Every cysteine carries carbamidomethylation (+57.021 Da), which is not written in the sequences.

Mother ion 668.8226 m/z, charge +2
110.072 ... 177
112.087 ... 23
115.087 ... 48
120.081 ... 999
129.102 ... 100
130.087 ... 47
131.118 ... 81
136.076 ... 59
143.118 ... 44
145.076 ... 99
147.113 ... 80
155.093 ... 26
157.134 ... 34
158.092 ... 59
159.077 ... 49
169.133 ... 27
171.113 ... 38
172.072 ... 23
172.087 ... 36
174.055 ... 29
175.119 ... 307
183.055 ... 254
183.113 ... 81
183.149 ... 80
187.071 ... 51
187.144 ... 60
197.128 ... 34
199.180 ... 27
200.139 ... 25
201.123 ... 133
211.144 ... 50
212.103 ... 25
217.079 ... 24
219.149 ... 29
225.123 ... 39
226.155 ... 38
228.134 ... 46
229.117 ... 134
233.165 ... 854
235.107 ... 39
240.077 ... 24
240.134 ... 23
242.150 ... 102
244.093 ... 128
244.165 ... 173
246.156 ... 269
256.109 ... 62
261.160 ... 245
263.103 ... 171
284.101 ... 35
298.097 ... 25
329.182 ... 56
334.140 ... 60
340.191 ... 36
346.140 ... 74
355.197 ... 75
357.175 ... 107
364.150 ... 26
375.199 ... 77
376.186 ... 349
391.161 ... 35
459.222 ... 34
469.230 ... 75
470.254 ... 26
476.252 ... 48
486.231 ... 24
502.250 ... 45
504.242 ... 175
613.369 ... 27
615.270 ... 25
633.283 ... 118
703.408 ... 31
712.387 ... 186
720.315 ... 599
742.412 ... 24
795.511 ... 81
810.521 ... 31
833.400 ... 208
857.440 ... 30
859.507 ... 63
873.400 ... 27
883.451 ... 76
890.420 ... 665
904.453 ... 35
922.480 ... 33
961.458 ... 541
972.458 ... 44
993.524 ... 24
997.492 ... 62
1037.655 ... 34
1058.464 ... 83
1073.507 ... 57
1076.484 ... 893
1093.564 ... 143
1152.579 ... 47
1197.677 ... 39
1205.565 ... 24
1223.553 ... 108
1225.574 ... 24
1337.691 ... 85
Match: LFDAGLSEEEAR
Chance of being right: 0.99
Formula: C57H89N15O22; Mass error: -0.0 ppm; Cleavages seen: 11 of 11; Neutral mass: 1335.631 Da; Residues whose order the peaks leave open: none
Fragment matches: 112.087 Imm-R-NH3, 120.081 Imm-F, 143.118 int. GL-CO, 158.092 y1-NH3, 159.077 int. DA-CO, 171.113 int. GL, 175.119 y1, 183.113 int. LS-H2O, 187.071 int. DA, 201.123 int. LS, 233.165 a2, 235.107 int. FD-CO, 242.150 int. AGL, 244.093 int. DAG, 246.156 y2, 261.160 b2, 263.103 int. FD, 329.182 int. AGLS, 334.140 int. FDA, 357.175 int. DAGL, 375.199 y3, 376.186 b3, 391.161 int. FDAG, 476.252 a5, 486.231 b5-H2O, 504.242 b5, 615.270 y5-H2O, 633.283 y5, 720.315 y6, 833.400 b8, 873.400 y8-NH3, 890.420 y8, 961.458 y9, 1058.464 y10-H2O, 1076.484 y10, 1223.553 y11

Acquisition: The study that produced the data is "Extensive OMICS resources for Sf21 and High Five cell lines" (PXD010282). Species listed for the study: Spodoptera frugiperda and Trichoplusia ni. Recorded for this sample: strain: Sf21; material: cells; extract: tryptic peptides, high pH reversed-phase prefractionated; method: MaxQuant Andromeda peak list, HCD FTMS. Digested with trypsin. Fragment m/z values are singly charged equivalents where a charge could be assigned, and as recorded otherwise.